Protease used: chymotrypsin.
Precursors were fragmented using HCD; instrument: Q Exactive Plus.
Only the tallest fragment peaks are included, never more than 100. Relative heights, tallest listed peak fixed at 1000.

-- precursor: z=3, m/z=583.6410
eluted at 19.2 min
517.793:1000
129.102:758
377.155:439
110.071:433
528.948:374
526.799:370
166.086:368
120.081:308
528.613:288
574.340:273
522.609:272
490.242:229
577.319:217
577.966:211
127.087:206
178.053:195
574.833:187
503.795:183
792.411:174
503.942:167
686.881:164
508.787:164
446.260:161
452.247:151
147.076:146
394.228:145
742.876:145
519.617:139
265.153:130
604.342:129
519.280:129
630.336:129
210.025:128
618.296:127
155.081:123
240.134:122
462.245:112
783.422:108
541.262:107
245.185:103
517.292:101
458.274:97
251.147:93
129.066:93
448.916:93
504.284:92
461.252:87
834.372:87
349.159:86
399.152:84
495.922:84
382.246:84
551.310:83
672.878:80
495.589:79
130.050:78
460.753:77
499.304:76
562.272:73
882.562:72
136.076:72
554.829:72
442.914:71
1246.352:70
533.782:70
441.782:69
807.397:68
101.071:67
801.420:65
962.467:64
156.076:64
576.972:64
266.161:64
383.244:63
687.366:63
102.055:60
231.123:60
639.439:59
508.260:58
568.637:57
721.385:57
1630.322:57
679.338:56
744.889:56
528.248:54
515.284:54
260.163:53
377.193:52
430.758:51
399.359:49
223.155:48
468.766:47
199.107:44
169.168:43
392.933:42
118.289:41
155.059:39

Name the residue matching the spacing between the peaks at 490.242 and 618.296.
Here the gap is 128.054, a match for glutamine (Q) with its residue mass of 128.059.

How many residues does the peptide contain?
Peptide length = 14 residues.

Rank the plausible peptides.
(-17.03)-QQHIQSEKHKEKVF
Chance of being right: 99%

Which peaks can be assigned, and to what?
101.071 imm Q
102.055 imm E
110.071 imm H
120.081 imm F
166.086 y1+
265.153 y2+
349.159 a3+
377.155 b3+
394.228 y6++
458.274 y7++
462.245 a4+
490.242 b4+
503.942 y12+++
504.284 y4-H2O+
541.262 b9-H2O++
577.966 parent-NH3+++
618.296 b5+
630.336 y10++
686.881 y11++
742.876 b12++
783.422 b13-H2O++
792.411 b13++
834.372 b7+
962.467 b8+